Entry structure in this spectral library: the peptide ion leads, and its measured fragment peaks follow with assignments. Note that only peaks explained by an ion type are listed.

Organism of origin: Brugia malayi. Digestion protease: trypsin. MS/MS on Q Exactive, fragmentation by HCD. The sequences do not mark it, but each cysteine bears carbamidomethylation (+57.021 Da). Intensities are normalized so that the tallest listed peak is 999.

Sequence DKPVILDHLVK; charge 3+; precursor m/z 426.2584
110.071=400 (immonium H)
129.102=999 (y1-H2O)
130.086=200 (y1-NH3)
147.113=270 (y1)
226.118=266 (b2-H2O)
244.129=109 (b2)
246.181=94 (y2)
359.264=58 (y3)
496.322=77 (y4)
517.323=145 (y9++)
611.350=80 (y5)
724.434=115 (y6)
837.518=153 (y7)
Reliability: 99%